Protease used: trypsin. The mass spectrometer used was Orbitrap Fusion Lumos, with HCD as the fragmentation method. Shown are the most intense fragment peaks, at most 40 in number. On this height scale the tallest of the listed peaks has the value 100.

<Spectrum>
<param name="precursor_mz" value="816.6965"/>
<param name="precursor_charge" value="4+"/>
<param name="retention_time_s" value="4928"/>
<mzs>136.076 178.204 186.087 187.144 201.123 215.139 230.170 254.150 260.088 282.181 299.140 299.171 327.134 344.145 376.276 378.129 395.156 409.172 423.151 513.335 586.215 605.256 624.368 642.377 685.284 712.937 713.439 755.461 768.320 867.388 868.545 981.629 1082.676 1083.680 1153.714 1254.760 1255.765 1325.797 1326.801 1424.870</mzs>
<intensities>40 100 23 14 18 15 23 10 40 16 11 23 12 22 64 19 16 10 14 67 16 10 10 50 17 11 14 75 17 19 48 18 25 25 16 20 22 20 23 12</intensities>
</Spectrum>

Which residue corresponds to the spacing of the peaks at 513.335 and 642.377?
With a residue mass of 129.043, glutamate (E) matches the gap of 129.042.

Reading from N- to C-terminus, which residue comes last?
Lysine, i.e. K.

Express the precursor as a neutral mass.
The expression (m/z − 1.00728) × 4 evaluates to 3262.757 Da.

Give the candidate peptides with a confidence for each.
SGDYYVTVVEDVTLGQIVATATLIIEHK(tmt)
Assignment confidence: 99%

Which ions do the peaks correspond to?
  755.461 y4
  513.335 y2
  376.276 y1
  642.377 y3
  868.545 y5
  260.088 b3
  136.076 immonium Y
  1083.680 y7 13C
  1082.676 y7
  230.170 intact tag
  299.171 int. LGQ
  1326.801 y10 13C
  186.087 int. GQ
  1255.765 y9 13C
  344.145 int. VED
  1254.760 y9
  1325.797 y10
  867.388 b8-H2O
  201.123 int. VT
  981.629 y6
  685.284 b6
  768.320 b7-H2O
  395.156 a4
  1153.714 y8
  586.215 b5
  215.139 int. TL
  187.144 int. TL-CO
  713.439 y11²⁺ 13C
  423.151 b4
  327.134 int. YY
  1424.870 y11
  712.937 y11²⁺
  299.140 int. YY-CO
  624.368 y3-H2O

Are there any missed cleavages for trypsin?
Zero.

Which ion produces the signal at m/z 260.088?
m/z 260.088 represents b3, namely the first 3 residues (SGD), charge 1+.

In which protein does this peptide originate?
Glucosamine 6-phosphate N-acetyltransferase (Gnpnat1, Q9JK38), residues 81 to 108.